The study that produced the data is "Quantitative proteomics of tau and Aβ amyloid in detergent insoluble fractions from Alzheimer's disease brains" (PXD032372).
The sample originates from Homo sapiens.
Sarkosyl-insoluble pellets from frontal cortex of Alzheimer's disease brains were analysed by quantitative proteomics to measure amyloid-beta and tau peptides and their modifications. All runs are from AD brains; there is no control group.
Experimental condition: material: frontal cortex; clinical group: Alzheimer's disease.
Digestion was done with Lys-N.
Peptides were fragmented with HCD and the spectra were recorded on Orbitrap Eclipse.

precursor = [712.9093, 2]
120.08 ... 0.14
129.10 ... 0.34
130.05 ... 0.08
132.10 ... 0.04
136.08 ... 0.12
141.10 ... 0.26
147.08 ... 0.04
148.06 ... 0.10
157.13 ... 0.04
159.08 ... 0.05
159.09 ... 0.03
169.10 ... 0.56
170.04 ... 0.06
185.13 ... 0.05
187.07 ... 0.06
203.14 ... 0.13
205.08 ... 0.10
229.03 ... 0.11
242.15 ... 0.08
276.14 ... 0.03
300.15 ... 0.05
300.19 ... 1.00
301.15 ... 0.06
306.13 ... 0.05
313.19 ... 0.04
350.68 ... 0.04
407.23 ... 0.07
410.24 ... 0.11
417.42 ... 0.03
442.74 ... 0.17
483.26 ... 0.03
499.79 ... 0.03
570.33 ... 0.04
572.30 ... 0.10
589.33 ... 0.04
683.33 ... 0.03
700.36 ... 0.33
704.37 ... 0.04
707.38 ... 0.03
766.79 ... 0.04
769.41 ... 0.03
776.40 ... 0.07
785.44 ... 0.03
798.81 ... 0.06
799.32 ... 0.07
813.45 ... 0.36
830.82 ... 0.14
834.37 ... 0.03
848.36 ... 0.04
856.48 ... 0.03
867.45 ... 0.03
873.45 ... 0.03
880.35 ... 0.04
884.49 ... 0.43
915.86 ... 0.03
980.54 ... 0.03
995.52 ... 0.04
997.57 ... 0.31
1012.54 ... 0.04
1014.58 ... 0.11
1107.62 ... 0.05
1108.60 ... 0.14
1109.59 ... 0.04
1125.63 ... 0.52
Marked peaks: 132.10 y1 +L | 203.14 y2 +A | 300.19 y3 +P | 301.15 b3 +KGD | 572.30 b6 +VTA | 700.36 b7 +Q | 350.68 b7^2 | 813.45 b8 +I | 407.23 b8^2 | 884.49 b9 +A | 442.74 b9^2 | 997.57 b10 +L | 1125.63 b11 +Q | 185.13 y2-H2O | 410.24 y4-H2O | 169.10 b2-NH3 | 483.26 b5-H2O | 867.45 b9-NH3 | 980.54 b10-NH3 | 1107.62 b11-H2O | 1108.60 b11-NH3 | 242.15 internal QI | 313.19 internal AQI
Top candidate: KGDVTAQIALQPAL
Probability: 0.99
Next best: nothing close
Modifications: none
Molecular formula: C63H109N17O20
Mass error: +0.4 ppm
Explained intensity: 63%
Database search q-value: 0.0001
Neutral mass: 1423.804 Da